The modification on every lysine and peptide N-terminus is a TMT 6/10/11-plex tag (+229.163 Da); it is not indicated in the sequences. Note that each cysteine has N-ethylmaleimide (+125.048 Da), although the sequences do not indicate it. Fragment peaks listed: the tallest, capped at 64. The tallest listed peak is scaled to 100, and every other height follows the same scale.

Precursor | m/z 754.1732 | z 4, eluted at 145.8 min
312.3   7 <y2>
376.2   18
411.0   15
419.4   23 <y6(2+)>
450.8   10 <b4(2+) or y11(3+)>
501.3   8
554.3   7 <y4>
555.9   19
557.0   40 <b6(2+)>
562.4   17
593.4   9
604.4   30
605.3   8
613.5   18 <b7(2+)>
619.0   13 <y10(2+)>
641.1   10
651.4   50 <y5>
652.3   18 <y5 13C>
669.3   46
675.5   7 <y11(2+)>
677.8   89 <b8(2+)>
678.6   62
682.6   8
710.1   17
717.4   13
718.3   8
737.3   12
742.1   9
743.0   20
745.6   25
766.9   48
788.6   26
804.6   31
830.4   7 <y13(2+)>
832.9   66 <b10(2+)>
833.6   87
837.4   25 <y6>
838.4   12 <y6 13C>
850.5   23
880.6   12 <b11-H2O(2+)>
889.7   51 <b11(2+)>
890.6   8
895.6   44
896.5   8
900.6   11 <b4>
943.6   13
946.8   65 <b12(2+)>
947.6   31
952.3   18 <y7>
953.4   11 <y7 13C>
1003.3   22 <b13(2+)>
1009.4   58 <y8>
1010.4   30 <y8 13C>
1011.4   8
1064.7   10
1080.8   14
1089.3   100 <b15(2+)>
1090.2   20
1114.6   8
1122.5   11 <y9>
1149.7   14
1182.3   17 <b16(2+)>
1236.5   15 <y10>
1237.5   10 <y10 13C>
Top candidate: KVTLPDLEFYINLGDWPLEHR [99%]
Modified residues: only the fixed ones
Molecular formula: C136[13C]8H219N31[15N]2O37
Theoretical neutral mass: 3012.6479 Da
Matched intensity: 52%
Backbone bonds with an ion: 13 of 20
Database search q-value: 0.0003
Organism: Mus musculus

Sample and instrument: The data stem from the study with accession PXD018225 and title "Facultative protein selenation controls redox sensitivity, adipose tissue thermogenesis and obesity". Sample from Mus musculus. Enzyme used for proteolysis: trypsin. For these measurements the instrument was LTQ Orbitrap Velos and fragmentation was done by CID. The fragment scans are low resolution (about ±0.5 m/z).